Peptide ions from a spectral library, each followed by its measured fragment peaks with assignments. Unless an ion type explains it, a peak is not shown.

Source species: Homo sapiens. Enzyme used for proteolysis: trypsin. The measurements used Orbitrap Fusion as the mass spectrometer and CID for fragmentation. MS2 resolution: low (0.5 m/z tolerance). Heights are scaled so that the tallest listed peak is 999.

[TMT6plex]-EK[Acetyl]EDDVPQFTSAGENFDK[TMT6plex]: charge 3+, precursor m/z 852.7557
376.25: 209 (y1) / 491.24: 218 (y2) / 620.30: 113 (y3-H2O) / 638.27: 175 (y3) / 730.72: 174 (b10++)
737.29: 146 (y11++) / 752.27: 368 (y4) / 753.22: 146 (y4 M+1) / 756.36: 198 (b4-NH3) / 773.26: 124 (b4)
785.54: 897 (y12++) / 810.05: 219 (b12++) / 835.12: 854 (y13++) / 938.43: 487 (y6) / 939.53: 143 (y6 M+1)
987.47: 999 (b6) / 988.63: 301 (b6 M+1) / 1033.65: 463 (b16++)
Reliability: 99%

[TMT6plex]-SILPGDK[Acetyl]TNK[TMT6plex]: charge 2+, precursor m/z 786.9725
317.14: 130 (b1) / 376.24: 75 (y1) / 402.33: 69 (a2) / 430.37: 379 (b2) / 490.33: 70 (y2)
543.27: 607 (b3) / 572.24: 56 (y8++) / 591.35: 117 (y3) / 744.37: 99 (y4-NH3) / 761.47: 461 (y4)
777.99: 342 (p-H2O++) / 812.35: 291 (b6) / 933.55: 52 (y6) / 1030.56: 999 (y7) / 1031.66: 67 (y7 M+1)
1143.64: 164 (y8) / 1197.63: 63 (b9)
Reliability: 99%